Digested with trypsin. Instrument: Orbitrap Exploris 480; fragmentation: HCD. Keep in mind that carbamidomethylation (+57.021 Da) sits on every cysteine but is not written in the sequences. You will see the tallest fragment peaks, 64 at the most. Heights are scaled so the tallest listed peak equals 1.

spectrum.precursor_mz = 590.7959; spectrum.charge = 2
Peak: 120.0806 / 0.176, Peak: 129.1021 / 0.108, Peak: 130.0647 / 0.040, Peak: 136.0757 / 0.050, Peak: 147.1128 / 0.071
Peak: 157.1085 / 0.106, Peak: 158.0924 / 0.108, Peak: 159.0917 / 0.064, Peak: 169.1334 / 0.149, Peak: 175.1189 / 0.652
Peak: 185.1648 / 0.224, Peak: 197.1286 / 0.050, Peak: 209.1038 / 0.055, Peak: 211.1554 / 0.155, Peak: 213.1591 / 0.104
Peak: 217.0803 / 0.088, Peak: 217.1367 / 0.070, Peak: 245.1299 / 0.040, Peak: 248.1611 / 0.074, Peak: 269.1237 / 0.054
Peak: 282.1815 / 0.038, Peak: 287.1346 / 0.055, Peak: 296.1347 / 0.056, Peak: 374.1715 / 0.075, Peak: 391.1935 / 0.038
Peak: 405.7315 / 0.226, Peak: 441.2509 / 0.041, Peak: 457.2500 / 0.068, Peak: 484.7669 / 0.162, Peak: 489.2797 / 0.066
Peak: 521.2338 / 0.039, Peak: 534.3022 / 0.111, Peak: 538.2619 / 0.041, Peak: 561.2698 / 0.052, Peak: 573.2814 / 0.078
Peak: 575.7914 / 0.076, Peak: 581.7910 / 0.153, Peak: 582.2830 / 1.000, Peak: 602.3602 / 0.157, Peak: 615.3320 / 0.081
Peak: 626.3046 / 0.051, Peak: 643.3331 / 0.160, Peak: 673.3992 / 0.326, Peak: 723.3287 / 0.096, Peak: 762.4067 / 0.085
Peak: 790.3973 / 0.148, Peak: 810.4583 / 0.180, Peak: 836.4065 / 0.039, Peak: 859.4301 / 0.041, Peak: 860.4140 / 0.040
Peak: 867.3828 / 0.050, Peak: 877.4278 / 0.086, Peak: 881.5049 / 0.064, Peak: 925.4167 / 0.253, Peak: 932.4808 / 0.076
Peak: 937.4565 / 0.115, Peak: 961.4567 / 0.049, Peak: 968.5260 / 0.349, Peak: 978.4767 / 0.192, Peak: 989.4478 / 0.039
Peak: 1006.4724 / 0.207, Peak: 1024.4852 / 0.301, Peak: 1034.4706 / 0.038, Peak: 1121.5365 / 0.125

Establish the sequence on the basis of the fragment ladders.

The precursor ion (m/z 590.7959, charge 2+) has a neutral mass of 1179.577 Da.

Reading from the C-terminal end, the y series starts at water plus a proton (19.018):
y1 175.1189: +156.1011 = R
y3 391.1935: +216.0746 = maybe D + T, or E + S; order not shown
y4 538.2619: +147.0684 = F
y(n) 925.4167: +387.1548 = a stretch of undetermined residues
y(n) 1024.4852: +99.0685 = V
Step from the final y ion to the whole peptide (MH+): 156.10 = R

Here is the b series, read from the N-terminus and starting from a proton (1.007):
b(n) 457.2500: +456.2427 = a stretch of undetermined residues
b(n) 643.3331: +186.0831 = W
b(n) 790.3973: +147.0642 = F
b(n) 877.4278: +87.0305 = S
b(n) 1006.4724: +129.0446 = E
Interval from the last b ion to the full peptide (MH+ less H2O): 156.10 = R

From b 457.2500, y 925.4167 and the neutral mass: 201.07 = maybe N + S; order not shown

These singly charged ions give only part of the sequence: RV<gap 201.07>WFSER.

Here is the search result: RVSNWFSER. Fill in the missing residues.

SN weighs 201.075, for the gap of 201.07.
Calculated mass 1179.579 Da; observed 1179.577 Da.

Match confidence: 0.99
Annotation:
- immonium F, 120.0806
- y1-18, 157.1085
- y1-17, 158.0924
- immonium W, 159.0917
- y1, 175.1189
- internal SE, 217.0803
- y2-17, 287.1346
- y3, 391.1935
- b4, 457.2500
- y4-17, 521.2338
- y4, 538.2619
- precursor-18(2+), 581.7910
- precursor-17(2+), 582.2830
- a5, 615.3320
- b5-17, 626.3046
- b5, 643.3331
- a6, 762.4067
- b6, 790.3973
- b7, 877.4278
- y7, 925.4167
- a8, 978.4767
- b8-17, 989.4478
- b8, 1006.4724
- y8, 1024.4852
Further peaks fit a co-eluting peptide: IVSAHALLNSR, charge 2, m/z 590.84; its peaks: b2 213.1591, y4 489.2797, y5 602.3602, y6 673.3992, y7 810.4583, y9 968.5260